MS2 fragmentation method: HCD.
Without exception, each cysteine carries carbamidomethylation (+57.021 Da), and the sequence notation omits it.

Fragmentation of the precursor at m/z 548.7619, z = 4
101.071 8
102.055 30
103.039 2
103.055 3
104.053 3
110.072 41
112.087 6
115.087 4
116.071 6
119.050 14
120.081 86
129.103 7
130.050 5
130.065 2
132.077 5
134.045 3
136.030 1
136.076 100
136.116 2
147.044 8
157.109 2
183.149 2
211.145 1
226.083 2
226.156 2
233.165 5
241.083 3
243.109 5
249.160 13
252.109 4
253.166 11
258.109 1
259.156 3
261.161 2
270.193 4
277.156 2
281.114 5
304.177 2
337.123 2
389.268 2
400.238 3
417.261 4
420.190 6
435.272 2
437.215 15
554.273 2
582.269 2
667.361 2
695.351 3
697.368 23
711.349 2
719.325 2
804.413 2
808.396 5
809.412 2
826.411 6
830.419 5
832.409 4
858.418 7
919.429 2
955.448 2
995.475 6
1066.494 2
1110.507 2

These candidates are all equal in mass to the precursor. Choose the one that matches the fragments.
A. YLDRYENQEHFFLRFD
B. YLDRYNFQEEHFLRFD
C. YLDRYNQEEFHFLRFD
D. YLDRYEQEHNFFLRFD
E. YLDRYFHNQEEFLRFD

E = YLDRYFHNQEEFLRFD.

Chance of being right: 99%
Peaks accounted for: immonium Q (101.071), immonium E (102.055), immonium H (110.072), immonium R-NH3 (112.087), immonium F (120.081), y1 (134.045), immonium Y (136.076), internal FL-CO (233.165), internal NQ (243.109), a2 (249.160), internal HN (252.109), internal QE (258.109), internal FL (261.161), internal LR (270.193), b2 (277.156), y2 (281.114), internal RF (304.177), internal FLR (417.261), y3-NH3 (420.190), y3 (437.215), internal DRYF (582.269), y5 (697.368), b5 (711.349), y6-H2O (808.396), y6 (826.411), a6 (830.419), b6 (858.418), y7 (955.448), b7 (995.475), y8-NH3 (1066.494)